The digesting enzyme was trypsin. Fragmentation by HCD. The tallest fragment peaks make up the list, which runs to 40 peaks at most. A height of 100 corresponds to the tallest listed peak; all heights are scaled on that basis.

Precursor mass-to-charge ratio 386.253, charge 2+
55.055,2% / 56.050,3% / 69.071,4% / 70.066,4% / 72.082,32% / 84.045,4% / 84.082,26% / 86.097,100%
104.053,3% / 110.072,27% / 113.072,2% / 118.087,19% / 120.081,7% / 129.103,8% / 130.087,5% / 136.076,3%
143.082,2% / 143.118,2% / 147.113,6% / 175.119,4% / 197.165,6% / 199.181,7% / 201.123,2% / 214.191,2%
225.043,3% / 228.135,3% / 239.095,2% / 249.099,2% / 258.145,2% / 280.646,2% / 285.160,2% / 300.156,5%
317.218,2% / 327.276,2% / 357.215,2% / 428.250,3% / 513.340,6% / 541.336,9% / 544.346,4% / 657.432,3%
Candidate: KIDALLV (prob. 0.60) or KIDALIV (prob. 0.35)
I/L variants: identical fragment masses.
Observed mass: 770.491 Da
Identified fragments for the leading candidate:
- 72.082: imm. V
- 84.082: imm. K-NH3
- 86.097: imm. L/I
- 118.087: y1
- 214.191: a2
- 300.156: internal IDA
- 357.215: b3
- 428.250: b4
- 513.340: a5
- 541.336: b5